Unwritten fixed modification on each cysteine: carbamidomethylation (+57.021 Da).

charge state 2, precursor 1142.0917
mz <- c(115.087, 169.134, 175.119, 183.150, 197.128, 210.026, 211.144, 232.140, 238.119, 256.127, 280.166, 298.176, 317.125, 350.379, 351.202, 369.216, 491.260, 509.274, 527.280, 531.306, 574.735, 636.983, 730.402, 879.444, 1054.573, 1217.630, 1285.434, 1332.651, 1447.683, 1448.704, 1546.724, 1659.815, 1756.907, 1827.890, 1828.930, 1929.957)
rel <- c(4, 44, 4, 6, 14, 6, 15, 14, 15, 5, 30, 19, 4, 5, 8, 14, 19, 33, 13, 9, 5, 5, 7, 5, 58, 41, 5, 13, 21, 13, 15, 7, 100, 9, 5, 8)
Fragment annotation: 169.134 = internal PV-28, 175.119 = y1, 183.150 = internal PL-28, 197.128 = internal PV, 211.144 = internal PL, 232.140 = y2, 238.119 = b3-18, 256.127 = b3, 280.166 = internal TPV-18, 298.176 = internal TPV, 509.274 = b6-18, 527.280 = b6, 531.306 = y4, 730.402 = y6, 1054.573 = y9, 1217.630 = y10, 1332.651 = y11, 1447.683 = y12, 1756.907 = y15
What it could be:
1. GTPVTAPLVDDYPQVQAWLGR (confidence 0.99)
Mods: none; Share of listed intensity explained: 77%; Bond coverage: 10 of 20; Neutral mass: 2282.169 Da; Order not shown by the fragments: G1-P3, V4-A6, P7-V9, P13-V15, Q16-A17, W18-L19

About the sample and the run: Cleaved with trypsin. Data were collected on Orbitrap Fusion. These are deconvoluted peaks, so an ion of higher charge, the precursor included, can appear at its 1+ m/z.